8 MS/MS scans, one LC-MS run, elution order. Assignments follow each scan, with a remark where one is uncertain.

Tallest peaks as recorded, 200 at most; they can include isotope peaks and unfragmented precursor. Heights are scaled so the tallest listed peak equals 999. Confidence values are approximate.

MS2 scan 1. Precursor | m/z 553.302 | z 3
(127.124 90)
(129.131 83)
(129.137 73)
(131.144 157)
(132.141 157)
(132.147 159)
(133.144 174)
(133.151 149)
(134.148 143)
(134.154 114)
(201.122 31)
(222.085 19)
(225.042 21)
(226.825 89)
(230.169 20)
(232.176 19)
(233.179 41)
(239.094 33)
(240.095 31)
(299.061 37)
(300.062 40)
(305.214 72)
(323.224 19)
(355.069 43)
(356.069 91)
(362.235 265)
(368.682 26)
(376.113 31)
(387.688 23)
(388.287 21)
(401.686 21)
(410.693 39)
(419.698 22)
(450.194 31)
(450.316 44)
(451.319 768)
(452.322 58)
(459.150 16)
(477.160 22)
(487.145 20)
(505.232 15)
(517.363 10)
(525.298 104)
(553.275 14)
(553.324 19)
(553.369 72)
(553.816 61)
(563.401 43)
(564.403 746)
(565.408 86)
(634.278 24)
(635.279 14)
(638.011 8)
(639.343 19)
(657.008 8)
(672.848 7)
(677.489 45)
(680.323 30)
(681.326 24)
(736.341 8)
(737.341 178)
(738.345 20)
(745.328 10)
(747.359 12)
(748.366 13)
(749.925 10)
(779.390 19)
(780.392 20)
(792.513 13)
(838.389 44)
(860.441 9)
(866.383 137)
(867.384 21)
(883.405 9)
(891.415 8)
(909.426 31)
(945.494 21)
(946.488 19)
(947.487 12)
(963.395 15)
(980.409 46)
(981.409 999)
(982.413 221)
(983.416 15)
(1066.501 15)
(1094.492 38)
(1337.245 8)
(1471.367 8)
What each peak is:
| m/z | ion |
|---|---|
| 451.319 | y1 +K[TMTpro] |
| 564.403 | y2 +L |
| 677.489 | y3 +I |
| 792.513 | y4 +D |
| 362.235 | b1 +[TMTpro]-G |
| 525.298 | b2 +Y |
| 737.341 | b4 +D[Dehydrated]D |
| 866.383 | b5 +E |
| 981.409 | b6 +D |
| 1094.492 | b7 +I |
| 963.395 | b6-H2O |
| 838.389 | a5 |
| 1066.501 | a7 |
| 376.113 | int(YD[Dehydrated]D) |
| 305.214 | whole tag |
| 127.124 | reporter ion |
| 129.131 | reporter ion |
| 129.137 | reporter ion |
| 131.144 | reporter ion |
| 132.141 | reporter ion |
| 132.147 | reporter ion |
| 133.144 | reporter ion |
| 133.151 | reporter ion |
| 134.148 | reporter ion |
| 134.154 | reporter ion |
| 452.322 | y1 M+1 |
| 565.408 | y2 M+1 |
| 738.345 | b4 M+1 |
| 867.384 | b5 M+1 |
| 982.413 | b6 M+1 |
| 983.416 | b6 M+2 |
Candidate sequences:
#1 [TMTpro]-GYD[Dehydrated]DEDILK[TMTpro] - 45%
#2 [TMTpro]-GYDD[Dehydrated]EDILK[TMTpro] - 45%
The fragments leave the site open.
Neutral mass: 1656.884 Da

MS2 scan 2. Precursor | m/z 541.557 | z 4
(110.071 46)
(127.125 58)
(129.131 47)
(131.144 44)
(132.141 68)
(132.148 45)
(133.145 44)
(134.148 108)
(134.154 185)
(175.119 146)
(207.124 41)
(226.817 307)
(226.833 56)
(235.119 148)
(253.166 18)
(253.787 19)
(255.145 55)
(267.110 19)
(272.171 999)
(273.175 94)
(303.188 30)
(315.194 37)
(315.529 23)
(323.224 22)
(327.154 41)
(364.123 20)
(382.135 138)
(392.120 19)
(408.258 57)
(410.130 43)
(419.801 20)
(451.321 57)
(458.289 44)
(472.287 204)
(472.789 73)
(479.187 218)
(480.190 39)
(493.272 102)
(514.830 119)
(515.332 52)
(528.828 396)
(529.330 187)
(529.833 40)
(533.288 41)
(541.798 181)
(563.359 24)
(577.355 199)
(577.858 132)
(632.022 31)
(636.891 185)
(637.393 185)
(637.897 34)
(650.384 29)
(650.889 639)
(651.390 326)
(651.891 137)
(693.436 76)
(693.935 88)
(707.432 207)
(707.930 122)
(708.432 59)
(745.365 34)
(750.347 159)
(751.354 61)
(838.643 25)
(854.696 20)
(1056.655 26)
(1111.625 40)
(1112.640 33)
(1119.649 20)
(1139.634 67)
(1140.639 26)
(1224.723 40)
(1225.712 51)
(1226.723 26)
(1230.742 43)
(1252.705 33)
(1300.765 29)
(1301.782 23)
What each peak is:
| m/z | ion |
|---|---|
| 175.119 | y1 +R |
| 272.171 | y2 +P |
| 327.154 | y5^2+ +HED |
| 750.347 | y6 +P |
| 303.188 | b3^2+ +[TMTpro]-GSR |
| 408.258 | b5^2+ +PI |
| 472.287 | b6^2+ +Q |
| 1056.655 | b7 +L |
| 528.828 | b7^2+ |
| 577.355 | b8^2+ +P |
| 1300.765 | b9 +F |
| 650.889 | b9^2+ |
| 707.432 | b10^2+ +I |
| 255.145 | y2-NH3 |
| 207.124 | int(PH-CO) |
| 235.119 | int(PH) |
| 267.110 | int(HE) |
| 364.123 | int(HED-H2O) |
| 382.135 | int(HED) |
| 479.187 | int(PHED) |
| 110.071 | imm(H) |
| 127.125 | reporter ion |
| 129.131 | reporter ion |
| 131.144 | reporter ion |
| 132.141 | reporter ion |
| 132.148 | reporter ion |
| 133.145 | reporter ion |
| 134.148 | reporter ion |
| 134.154 | reporter ion |
| 273.175 | y2 M+1 |
| 472.789 | b6^2+ M+1 |
| 480.190 | int(PHED) M+1 |
| 529.330 | b7^2+ M+1 |
| 529.833 | b7^2+ M+2 |
| 577.858 | b8^2+ M+1 |
| 651.390 | b9^2+ M+1 |
| 651.891 | b9^2+ M+2 |
| 707.930 | b10^2+ M+1 |
| 708.432 | b10^2+ M+2 |
| 751.354 | y6 M+1 |
Candidate sequences:
#1 [TMTpro]-GSRPIQLPFIPHEDPR - 99%
PTMs: a TMTpro tag on the N-terminus
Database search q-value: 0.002
Neutral mass: 2162.199 Da

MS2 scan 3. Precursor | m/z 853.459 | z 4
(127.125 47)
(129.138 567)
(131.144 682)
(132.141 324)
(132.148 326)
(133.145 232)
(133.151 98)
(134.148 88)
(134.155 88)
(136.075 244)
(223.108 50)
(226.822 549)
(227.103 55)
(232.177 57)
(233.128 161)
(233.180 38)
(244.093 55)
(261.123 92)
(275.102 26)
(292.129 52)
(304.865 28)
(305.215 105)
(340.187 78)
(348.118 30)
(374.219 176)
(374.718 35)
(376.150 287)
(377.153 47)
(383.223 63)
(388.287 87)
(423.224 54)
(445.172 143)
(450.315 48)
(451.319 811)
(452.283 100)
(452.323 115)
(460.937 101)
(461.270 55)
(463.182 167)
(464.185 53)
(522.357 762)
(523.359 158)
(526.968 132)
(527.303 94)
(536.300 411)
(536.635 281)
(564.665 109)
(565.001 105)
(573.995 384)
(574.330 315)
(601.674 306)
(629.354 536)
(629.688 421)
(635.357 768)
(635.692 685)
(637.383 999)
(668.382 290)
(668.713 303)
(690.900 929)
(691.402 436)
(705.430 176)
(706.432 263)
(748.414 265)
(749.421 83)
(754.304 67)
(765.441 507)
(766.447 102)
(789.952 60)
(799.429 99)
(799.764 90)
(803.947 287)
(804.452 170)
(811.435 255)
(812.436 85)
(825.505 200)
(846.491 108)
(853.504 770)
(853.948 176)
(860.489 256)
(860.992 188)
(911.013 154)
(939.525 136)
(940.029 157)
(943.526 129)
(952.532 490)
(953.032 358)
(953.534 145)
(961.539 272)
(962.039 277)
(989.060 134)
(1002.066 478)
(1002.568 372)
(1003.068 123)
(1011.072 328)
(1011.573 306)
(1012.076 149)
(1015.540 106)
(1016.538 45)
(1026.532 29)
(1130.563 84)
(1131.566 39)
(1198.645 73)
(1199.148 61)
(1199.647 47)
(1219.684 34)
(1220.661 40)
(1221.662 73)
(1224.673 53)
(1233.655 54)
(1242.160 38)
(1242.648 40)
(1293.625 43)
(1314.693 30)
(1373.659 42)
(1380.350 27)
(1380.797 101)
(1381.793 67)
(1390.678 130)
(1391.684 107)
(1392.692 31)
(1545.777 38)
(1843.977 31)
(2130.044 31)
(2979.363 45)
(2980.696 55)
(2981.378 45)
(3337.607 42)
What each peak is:
| m/z | ion |
|---|---|
| 451.319 | y1 +K[TMTpro] |
| 522.357 | y2 +A |
| 637.383 | y3 +N[Deamidated] |
| 765.441 | y4 +Q |
| 383.223 | y4^2+ |
| 1015.540 | y6 +SY |
| 1130.563 | y7 +D |
| 1293.625 | y8 +Y |
| 1390.678 | y9 +P |
| 452.283 | b1 +[TMTpro]-F |
| 811.435 | b4 +IMD |
| 1380.797 | b6 +K[TMTpro]H |
| 690.900 | b6^2+ |
| 460.937 | b6^3+ |
| 803.947 | b8^2+ +PE |
| 536.300 | b8^3+ |
| 860.489 | b9^2+ +I |
| 573.995 | b9^3+ |
| 911.013 | b10^2+ +T |
| 961.539 | b11^2+ +T |
| 1011.072 | b12^2+ +V |
| 1198.645 | b15^2+ +PYD |
| 799.429 | b15^3+ |
| 1242.160 | b16^2+ +S |
| 748.414 | y4-NH3 |
| 1373.659 | y9-NH3 |
| 952.532 | b11-H2O^2+ |
| 1002.066 | b12-H2O^2+ |
| 1233.655 | b16-NH3^2+ |
| 1314.693 | b17-H2O^2+ |
| 227.103 | int(PE) |
| 233.128 | int(PY-CO) |
| 244.093 | int(QN[Deamidated]) |
| 261.123 | int(PY) |
| 292.129 | int(YQ) |
| 340.187 | int(PEI) |
| 376.150 | int(PYD) |
| 463.182 | int(PYDS) |
| 754.304 | int(PYDSYQ) |
| 136.075 | imm(Y) |
| 305.215 | whole tag |
| 127.125 | reporter ion |
| 129.138 | reporter ion |
| 131.144 | reporter ion |
| 132.141 | reporter ion |
| 132.148 | reporter ion |
| 133.145 | reporter ion |
| 133.151 | reporter ion |
| 134.148 | reporter ion |
| 134.155 | reporter ion |
| 377.153 | int(PYD) M+1 |
| 452.323 | y1 M+1 |
| 461.270 | b6^3+ M+1 |
| 464.185 | int(PYDS) M+1 |
| 523.359 | y2 M+1 |
| 536.635 | b8^3+ M+1 |
| 574.330 | b9^3+ M+1 |
| 691.402 | b6^2+ M+1 |
| 749.421 | y4-NH3 M+1 |
| 766.447 | y4 M+1 |
| 799.764 | b15^3+ M+1 |
| 804.452 | b8^2+ M+1 |
| 812.436 | b4 M+1 |
| 860.992 | b9^2+ M+1 |
| 953.032 | b11-H2O^2+ M+1 |
| 953.534 | b11-H2O^2+ M+2 |
| 962.039 | b11^2+ M+1 |
| 1002.568 | b12-H2O^2+ M+1 |
| 1003.068 | b12-H2O^2+ M+2 |
| 1011.573 | b12^2+ M+1 |
| 1012.076 | b12^2+ M+2 |
| 1016.538 | y6 M+1 |
| 1131.566 | y7 M+1 |
| 1199.148 | b15^2+ M+1 |
| 1199.647 | b15^2+ M+2 |
| 1381.793 | b6 M+1 |
| 1391.684 | y9 M+1 |
| 1392.692 | y9 M+2 |
Candidate sequences:
#1 [TMTpro]-FIMDK[TMTpro]HPEITTVPYDSYQN[Deamidated]AK[TMTpro] - 99%
PTMs: a TMTpro tag on the N-terminus, a TMTpro tag on K5, deamidation on N19 and a TMTpro tag on K21
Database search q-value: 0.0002
Neutral mass: 3409.807 Da

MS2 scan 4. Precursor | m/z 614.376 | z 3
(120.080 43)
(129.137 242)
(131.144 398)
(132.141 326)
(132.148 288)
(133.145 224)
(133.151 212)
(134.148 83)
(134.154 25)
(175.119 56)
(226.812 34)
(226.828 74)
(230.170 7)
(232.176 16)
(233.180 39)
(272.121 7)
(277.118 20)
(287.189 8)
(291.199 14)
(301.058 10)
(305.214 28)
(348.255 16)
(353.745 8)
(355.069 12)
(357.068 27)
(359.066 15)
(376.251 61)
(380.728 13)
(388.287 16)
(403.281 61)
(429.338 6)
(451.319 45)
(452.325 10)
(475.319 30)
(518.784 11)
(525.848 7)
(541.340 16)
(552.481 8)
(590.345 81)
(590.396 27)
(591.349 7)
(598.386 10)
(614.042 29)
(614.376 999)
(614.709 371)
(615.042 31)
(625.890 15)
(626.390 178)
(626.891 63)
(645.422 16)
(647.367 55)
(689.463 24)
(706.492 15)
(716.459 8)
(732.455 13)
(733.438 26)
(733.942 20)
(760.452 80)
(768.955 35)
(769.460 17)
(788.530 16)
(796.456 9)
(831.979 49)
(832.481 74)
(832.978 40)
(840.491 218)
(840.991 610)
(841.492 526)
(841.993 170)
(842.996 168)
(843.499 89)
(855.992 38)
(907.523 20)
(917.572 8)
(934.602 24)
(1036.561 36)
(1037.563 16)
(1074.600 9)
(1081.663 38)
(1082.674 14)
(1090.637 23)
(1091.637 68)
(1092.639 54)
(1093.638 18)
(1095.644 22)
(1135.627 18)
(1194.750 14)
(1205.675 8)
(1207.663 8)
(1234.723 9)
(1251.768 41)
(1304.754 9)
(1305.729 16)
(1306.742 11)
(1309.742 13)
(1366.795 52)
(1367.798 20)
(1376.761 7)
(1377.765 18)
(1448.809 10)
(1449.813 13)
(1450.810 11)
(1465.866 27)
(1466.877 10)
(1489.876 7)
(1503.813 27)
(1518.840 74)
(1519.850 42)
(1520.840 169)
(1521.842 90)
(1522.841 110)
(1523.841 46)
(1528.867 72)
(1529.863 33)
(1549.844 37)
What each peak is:
| m/z | ion |
|---|---|
| 175.119 | y1 +R |
| 706.492 | y3 +VK[TMTpro] |
| 353.745 | y3^2+ |
| 403.281 | y4^2+ +V |
| 934.602 | y5 +E |
| 1081.663 | y6 +F |
| 541.340 | y6^2+ |
| 1194.750 | y7 +L |
| 1251.768 | y8 +G |
| 626.390 | y8^2+ |
| 1366.795 | y9 +N[Deamidated] |
| 1465.866 | y10 +V |
| 733.438 | y10^2+ |
| 376.251 | b1 +[TMTpro]-A |
| 475.319 | b2 +V |
| 590.345 | b3 +N[Deamidated] |
| 647.367 | b4 +G |
| 760.452 | b5 +L |
| 907.523 | b6 +F |
| 1036.561 | b7 +E |
| 1135.627 | b8 +V |
| 590.396 | y2-NH3 |
| 689.463 | y3-NH3 |
| 788.530 | y4-NH3 |
| 917.572 | y5-NH3 |
| 348.255 | a1 |
| 732.455 | a5 |
| 614.376 | precursor^3+ |
| 272.121 | int(VN[Deamidated]G) |
| 120.080 | imm(F) |
| 305.214 | whole tag |
| 129.137 | reporter ion |
| 131.144 | reporter ion |
| 132.141 | reporter ion |
| 132.148 | reporter ion |
| 133.145 | reporter ion |
| 133.151 | reporter ion |
| 134.148 | reporter ion |
| 134.154 | reporter ion |
| 591.349 | b3 M+1 |
| 614.709 | precursor^3+ M+1 |
| 615.042 | precursor^3+ M+2 |
| 626.891 | y8^2+ M+1 |
| 733.942 | y10^2+ M+1 |
| 1037.563 | b7 M+1 |
| 1082.674 | y6 M+1 |
| 1367.798 | y9 M+1 |
| 1466.877 | y10 M+1 |
Candidate sequences:
#1 [TMTpro]-AVN[Deamidated]GLFEVVK[TMTpro]R - 99%
PTMs: a TMTpro tag on the N-terminus, deamidation on N3 and a TMTpro tag on K10
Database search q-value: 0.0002
Neutral mass: 1840.106 Da

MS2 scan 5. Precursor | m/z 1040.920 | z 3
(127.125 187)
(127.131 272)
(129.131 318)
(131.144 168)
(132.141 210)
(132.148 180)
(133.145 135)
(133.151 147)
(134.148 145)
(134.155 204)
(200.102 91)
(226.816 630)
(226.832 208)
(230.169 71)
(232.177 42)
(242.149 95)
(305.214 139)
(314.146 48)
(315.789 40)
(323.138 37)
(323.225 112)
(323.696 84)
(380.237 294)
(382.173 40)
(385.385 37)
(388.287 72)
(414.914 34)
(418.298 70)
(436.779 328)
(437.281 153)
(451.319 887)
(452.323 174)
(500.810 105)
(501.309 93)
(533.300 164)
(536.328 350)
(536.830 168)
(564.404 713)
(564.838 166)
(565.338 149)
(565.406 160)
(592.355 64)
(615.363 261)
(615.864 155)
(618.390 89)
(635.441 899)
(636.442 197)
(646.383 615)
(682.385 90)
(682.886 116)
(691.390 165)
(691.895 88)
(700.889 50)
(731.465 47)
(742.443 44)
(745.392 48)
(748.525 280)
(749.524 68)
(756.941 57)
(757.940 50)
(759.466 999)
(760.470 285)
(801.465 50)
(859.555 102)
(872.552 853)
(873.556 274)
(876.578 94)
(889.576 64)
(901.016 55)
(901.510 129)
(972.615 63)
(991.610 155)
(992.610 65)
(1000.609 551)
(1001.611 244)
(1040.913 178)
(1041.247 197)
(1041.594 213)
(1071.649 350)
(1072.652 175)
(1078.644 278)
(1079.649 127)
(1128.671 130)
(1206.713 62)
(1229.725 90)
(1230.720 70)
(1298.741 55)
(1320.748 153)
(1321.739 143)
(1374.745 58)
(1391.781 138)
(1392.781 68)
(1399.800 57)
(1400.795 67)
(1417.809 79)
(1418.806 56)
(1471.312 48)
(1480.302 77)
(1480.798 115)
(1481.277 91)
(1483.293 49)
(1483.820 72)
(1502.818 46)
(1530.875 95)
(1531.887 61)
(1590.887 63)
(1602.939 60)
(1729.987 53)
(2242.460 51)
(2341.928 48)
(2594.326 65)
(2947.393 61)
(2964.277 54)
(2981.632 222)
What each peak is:
| m/z | ion |
|---|---|
| 451.319 | y1 +K[TMTpro] |
| 564.404 | y2 +L |
| 635.441 | y3 +A |
| 748.525 | y4 +L |
| 876.578 | y5 +Q |
| 991.610 | y6 +N[Deamidated] |
| 1078.644 | y7 +S |
| 1206.713 | y8 +Q |
| 1320.748 | y9 +N |
| 1391.781 | y10 +A |
| 1590.887 | y12 +AQ |
| 901.510 | y23^3+ |
| 533.300 | b2 +[TMTpro]-NN |
| 646.383 | b3 +I |
| 759.466 | b4 +L |
| 872.552 | b5 +L |
| 1000.609 | b6 +Q |
| 1071.649 | b7 +A |
| 1128.671 | b8 +G |
| 1229.725 | b9 +T |
| 1417.809 | b11 +ST |
| 1530.875 | b12 +L |
| 1729.987 | b14 +AQ |
| 859.555 | y5-NH3 |
| 1374.745 | y10-NH3 |
| 1502.818 | y11-NH3 |
| 742.443 | b4-NH3 |
| 1298.741 | b10-H2O |
| 1399.800 | b11-H2O |
| 618.390 | a3 |
| 972.615 | a6 |
| 200.102 | int(QA) |
| 242.149 | int(LQ) |
| 314.146 | int(QAN) |
| 305.214 | whole tag |
| 127.125 | reporter ion |
| 127.131 | reporter ion |
| 129.131 | reporter ion |
| 131.144 | reporter ion |
| 132.141 | reporter ion |
| 132.148 | reporter ion |
| 133.145 | reporter ion |
| 133.151 | reporter ion |
| 134.148 | reporter ion |
| 134.155 | reporter ion |
| 452.323 | y1 M+1 |
| 565.406 | y2 M+1 |
| 636.442 | y3 M+1 |
| 749.524 | y4 M+1 |
| 760.470 | b4 M+1 |
| 873.556 | b5 M+1 |
| 992.610 | y6 M+1 |
| 1001.611 | b6 M+1 |
| 1072.652 | b7 M+1 |
| 1079.649 | y7 M+1 |
| 1230.720 | b9 M+1 |
| 1392.781 | y10 M+1 |
| 1400.795 | b11-H2O M+1 |
| 1418.806 | b11 M+1 |
| 1531.887 | b12 M+1 |
Candidate sequences:
#1 [TMTpro]-NNILLQAGTSTLAQANQSN[Deamidated]QLALK[TMTpro] - 95%
PTMs: a TMTpro tag on the N-terminus, deamidation on N19 and a TMTpro tag on K24
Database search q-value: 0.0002
Neutral mass: 3119.738 Da

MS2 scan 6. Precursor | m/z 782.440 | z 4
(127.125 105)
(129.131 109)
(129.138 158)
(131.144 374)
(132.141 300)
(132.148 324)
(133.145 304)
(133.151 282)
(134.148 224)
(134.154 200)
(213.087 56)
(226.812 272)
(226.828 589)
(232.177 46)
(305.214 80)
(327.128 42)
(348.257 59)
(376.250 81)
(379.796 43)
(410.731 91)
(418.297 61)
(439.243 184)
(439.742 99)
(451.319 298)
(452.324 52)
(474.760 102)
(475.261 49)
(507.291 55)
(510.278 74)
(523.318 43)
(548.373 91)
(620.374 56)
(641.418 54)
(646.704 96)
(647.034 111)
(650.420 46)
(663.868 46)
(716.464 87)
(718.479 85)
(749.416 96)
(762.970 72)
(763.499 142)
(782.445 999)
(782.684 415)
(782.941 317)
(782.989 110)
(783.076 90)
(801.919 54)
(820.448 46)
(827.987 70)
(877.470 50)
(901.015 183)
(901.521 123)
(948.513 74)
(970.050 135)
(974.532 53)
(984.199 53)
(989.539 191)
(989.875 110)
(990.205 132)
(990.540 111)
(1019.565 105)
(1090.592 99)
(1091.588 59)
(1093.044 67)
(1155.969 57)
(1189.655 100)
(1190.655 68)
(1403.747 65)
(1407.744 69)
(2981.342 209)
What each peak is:
| m/z | ion |
|---|---|
| 451.319 | y1 +K[TMTpro] |
| 641.418 | y6^2+ |
| 762.970 | y8^2+ +DQ |
| 901.015 | y10^2+ +FE |
| 646.704 | y11^3+ +H |
| 376.250 | b1 +[TMTpro]-A |
| 507.291 | b2 +M |
| 620.374 | b3 +I |
| 749.416 | b4 +E |
| 820.448 | b5 +A |
| 877.470 | b6 +G |
| 948.513 | b7 +A |
| 1019.565 | b8 +A |
| 1090.592 | b9 +A |
| 1189.655 | b10 +V |
| 663.868 | b11^2+ +H |
| 801.919 | b13^2+ +FE |
| 348.257 | a1 |
| 782.445 | precursor^4+ |
| 305.214 | whole tag |
| 127.125 | reporter ion |
| 129.131 | reporter ion |
| 129.138 | reporter ion |
| 131.144 | reporter ion |
| 132.141 | reporter ion |
| 132.148 | reporter ion |
| 133.145 | reporter ion |
| 133.151 | reporter ion |
| 134.148 | reporter ion |
| 134.154 | reporter ion |
| 452.324 | y1 M+1 |
| 647.034 | y11^3+ M+1 |
| 901.521 | y10^2+ M+1 |
| 1091.588 | b9 M+1 |
| 1190.655 | b10 M+1 |
Candidate sequences:
#1 [TMTpro]-AMIEAGAAAVHFEDQLAS[Formyl]VK[TMTpro]K[TMTpro] - 85%
PTMs: a TMTpro tag on the N-terminus, formylation on S18, a TMTpro tag on K20 and a TMTpro tag on K21
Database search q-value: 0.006
Neutral mass: 3125.731 Da

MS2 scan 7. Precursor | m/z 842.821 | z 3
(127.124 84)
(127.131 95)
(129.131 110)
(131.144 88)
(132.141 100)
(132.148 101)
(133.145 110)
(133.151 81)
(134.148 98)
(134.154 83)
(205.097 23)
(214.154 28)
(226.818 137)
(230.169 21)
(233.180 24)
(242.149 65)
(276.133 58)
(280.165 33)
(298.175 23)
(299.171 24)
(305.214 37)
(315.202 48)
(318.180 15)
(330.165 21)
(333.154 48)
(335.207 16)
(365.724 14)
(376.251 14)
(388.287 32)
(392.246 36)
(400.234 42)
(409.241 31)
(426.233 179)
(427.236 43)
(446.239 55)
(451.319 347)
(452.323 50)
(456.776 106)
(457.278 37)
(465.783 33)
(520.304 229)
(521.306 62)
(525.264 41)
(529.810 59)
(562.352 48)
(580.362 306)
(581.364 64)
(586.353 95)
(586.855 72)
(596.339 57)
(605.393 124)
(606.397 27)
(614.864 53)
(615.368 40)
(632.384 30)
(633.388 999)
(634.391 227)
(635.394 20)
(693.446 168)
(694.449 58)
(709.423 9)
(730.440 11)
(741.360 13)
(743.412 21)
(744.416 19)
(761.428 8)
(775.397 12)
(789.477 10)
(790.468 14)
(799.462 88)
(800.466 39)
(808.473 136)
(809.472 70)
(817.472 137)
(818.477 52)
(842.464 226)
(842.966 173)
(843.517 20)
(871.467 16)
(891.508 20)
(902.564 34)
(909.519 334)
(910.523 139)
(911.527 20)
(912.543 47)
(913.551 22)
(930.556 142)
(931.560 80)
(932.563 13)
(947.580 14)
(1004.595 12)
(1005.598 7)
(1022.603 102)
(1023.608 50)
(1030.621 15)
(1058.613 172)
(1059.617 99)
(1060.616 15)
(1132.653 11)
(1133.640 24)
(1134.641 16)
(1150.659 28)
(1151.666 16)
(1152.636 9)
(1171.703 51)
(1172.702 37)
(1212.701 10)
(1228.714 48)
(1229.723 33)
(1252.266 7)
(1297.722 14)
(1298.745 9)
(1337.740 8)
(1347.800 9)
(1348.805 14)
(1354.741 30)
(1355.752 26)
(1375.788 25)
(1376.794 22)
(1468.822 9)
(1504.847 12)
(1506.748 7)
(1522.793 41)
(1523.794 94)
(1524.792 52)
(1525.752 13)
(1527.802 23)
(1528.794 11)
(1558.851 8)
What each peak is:
| m/z | ion |
|---|---|
| 451.319 | y1 +K[TMTpro] |
| 580.362 | y2 +E |
| 693.446 | y3 +L |
| 808.473 | y4 +D |
| 909.519 | y5 +T |
| 1022.603 | y6 +I |
| 1150.659 | y7 +Q |
| 1297.722 | y8 +F |
| 1354.741 | y9 +G |
| 392.246 | b1 +[TMTpro]-S |
| 520.304 | b2 +Q |
| 633.388 | b3 +I |
| 730.440 | b4 +P |
| 817.472 | b5 +S |
| 930.556 | b6 +L |
| 1058.613 | b7 +Q |
| 1171.703 | b8 +L |
| 1228.714 | b9 +G |
| 1375.788 | b10 +F |
| 562.352 | y2-H2O |
| 790.468 | y4-H2O |
| 891.508 | y5-H2O |
| 1004.595 | y6-H2O |
| 1132.653 | y7-H2O |
| 1133.640 | y7-NH3 |
| 799.462 | b5-H2O |
| 912.543 | b6-H2O |
| 605.393 | a3 |
| 789.477 | a5 |
| 902.564 | a6 |
| 1030.621 | a7 |
| 1347.800 | a10 |
| 205.097 | int(GF) |
| 214.154 | int(QI-CO) |
| 242.149 | int(QI) |
| 276.133 | int(FQ) |
| 280.165 | int(IPS-H2O) |
| 298.175 | int(IPS) |
| 299.171 | int(QLG) |
| 318.180 | int(LGF) |
| 330.165 | int(ITD) |
| 333.154 | int(GFQ) |
| 426.233 | int(QIPS) |
| 446.239 | int(QLGF) |
| 596.339 | int(PSLQLG) |
| 305.214 | whole tag |
| 127.124 | reporter ion |
| 127.131 | reporter ion |
| 129.131 | reporter ion |
| 131.144 | reporter ion |
| 132.141 | reporter ion |
| 132.148 | reporter ion |
| 133.145 | reporter ion |
| 133.151 | reporter ion |
| 134.148 | reporter ion |
| 134.154 | reporter ion |
| 427.236 | int(QIPS) M+1 |
| 452.323 | y1 M+1 |
| 521.306 | b2 M+1 |
| 581.364 | y2 M+1 |
| 606.397 | a3 M+1 |
| 634.391 | b3 M+1 |
| 635.394 | b3 M+2 |
| 694.449 | y3 M+1 |
| 800.466 | b5-H2O M+1 |
| 809.472 | y4 M+1 |
| 818.477 | b5 M+1 |
| 910.523 | y5 M+1 |
| 911.527 | y5 M+2 |
| 913.551 | b6-H2O M+1 |
| 931.560 | b6 M+1 |
| 932.563 | b6 M+2 |
| 1005.598 | y6-H2O M+1 |
| 1023.608 | y6 M+1 |
| 1059.617 | b7 M+1 |
| 1060.616 | b7 M+2 |
| 1134.641 | y7-NH3 M+1 |
| 1151.666 | y7 M+1 |
| 1172.702 | b8 M+1 |
| 1229.723 | b9 M+1 |
| 1348.805 | a10 M+1 |
| 1355.752 | y9 M+1 |
| 1376.794 | b10 M+1 |
Candidate sequences:
#1 [TMTpro]-SQIPSLQLGFQITDLEK[TMTpro] as its M+1 isotope - 99%
PTMs: a TMTpro tag on the N-terminus and a TMTpro tag on K17
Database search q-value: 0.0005
Organism: Bdellovibrio bacteriovorus
Neutral mass: 2525.441 Da (M+1 peak)

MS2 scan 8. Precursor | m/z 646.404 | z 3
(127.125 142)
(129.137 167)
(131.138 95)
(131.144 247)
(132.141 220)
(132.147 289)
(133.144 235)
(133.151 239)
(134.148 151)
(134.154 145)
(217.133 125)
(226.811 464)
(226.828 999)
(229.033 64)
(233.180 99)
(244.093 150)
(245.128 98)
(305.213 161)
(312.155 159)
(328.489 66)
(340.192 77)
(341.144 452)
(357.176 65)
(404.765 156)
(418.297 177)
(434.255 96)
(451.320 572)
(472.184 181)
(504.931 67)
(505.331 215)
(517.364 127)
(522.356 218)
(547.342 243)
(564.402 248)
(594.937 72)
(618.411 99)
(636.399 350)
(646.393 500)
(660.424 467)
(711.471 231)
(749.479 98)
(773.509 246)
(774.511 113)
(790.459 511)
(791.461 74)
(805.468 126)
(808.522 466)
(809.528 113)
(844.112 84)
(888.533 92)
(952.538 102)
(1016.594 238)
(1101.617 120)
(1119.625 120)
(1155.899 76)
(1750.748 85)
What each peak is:
| m/z | ion |
|---|---|
| 451.320 | y1 +K[TMTpro] |
| 564.402 | y2 +L |
| 711.471 | y3 +F |
| 808.522 | y4 +P |
| 404.765 | y4^2+ |
| 434.255 | b1 +[TMTpro]-E |
| 547.342 | b2 +L |
| 660.424 | b3 +L |
| 773.509 | b4 +L |
| 888.533 | b5 +N[Deamidated] |
| 1016.594 | b6 +Q |
| 357.176 | int(LN[Deamidated]Q) |
| 305.213 | whole tag |
| 127.125 | reporter ion |
| 129.137 | reporter ion |
| 131.138 | reporter ion |
| 131.144 | reporter ion |
| 132.141 | reporter ion |
| 132.147 | reporter ion |
| 133.144 | reporter ion |
| 133.151 | reporter ion |
| 134.148 | reporter ion |
| 134.154 | reporter ion |
| 774.511 | b4 M+1 |
| 809.528 | y4 M+1 |
Candidate sequences:
#1 [TMTpro]-ELLLN[Deamidated]QIPFLK[TMTpro] - 90%
PTMs: a TMTpro tag on the N-terminus, deamidation on N5 and a TMTpro tag on K11
Organism: Bdellovibrio bacteriovorus
Neutral mass: 1936.190 Da

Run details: Protein cleavage by trypsin. The instrument in this experiment was Orbitrap Fusion Lumos.